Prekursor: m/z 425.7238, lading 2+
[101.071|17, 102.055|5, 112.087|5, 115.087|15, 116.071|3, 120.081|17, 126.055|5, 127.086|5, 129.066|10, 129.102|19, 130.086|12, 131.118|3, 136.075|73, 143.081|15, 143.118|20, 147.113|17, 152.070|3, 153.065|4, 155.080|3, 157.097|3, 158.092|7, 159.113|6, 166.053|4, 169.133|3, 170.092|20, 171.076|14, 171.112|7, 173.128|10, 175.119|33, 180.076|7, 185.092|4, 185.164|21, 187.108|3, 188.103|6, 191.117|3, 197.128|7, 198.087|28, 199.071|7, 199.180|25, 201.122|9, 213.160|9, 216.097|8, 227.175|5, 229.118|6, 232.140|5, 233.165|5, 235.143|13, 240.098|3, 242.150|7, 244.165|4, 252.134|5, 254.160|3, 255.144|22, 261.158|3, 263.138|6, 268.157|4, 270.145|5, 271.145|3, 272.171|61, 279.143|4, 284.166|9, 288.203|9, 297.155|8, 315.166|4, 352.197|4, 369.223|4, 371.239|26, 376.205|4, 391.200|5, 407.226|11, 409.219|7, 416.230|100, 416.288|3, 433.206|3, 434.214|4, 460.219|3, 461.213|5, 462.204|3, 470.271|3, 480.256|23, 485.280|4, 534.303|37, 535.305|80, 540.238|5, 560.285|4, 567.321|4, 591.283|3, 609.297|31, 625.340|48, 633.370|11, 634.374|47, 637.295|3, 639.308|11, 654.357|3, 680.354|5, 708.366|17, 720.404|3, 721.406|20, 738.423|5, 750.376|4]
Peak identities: 175.12 -> y1 | 409.22 -> y3 | 480.26 -> y4 | 609.30 -> y5 | 708.37 -> y6 | 143.08 -> b2 | 242.15 -> b3 | 158.09 -> y1-NH3 | 591.28 -> y5-H2O | 115.09 -> a2 | 102.06 -> imm E | 112.09 -> imm R-NH3 | 120.08 -> imm F
Top candidate: AAVEAFSR
P(correct): 90%
Formula: C37H59N11O12
Theoretical neutral mass: 849.4345 Da
Mass error: -1.7 ppm
Intensity explained: 15%
Backbone bonds with an ion: 5 of 7
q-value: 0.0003

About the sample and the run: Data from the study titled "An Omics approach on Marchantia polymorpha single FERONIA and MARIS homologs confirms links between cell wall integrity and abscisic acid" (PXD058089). Material from Marchantia polymorpha was analysed. Conditions of this sample: run type: fraction series; material: thallus with rhizoids; pooled conditions: Tak-1, Tak-2, Mpfer-1, Mpmri-1; extract: strong cation exchange fractionation; fraction: SCX fraction 6. Cleavage enzyme: trypsin. The fragmentation method was HCD, and the measurements were made on Q Exactive Plus.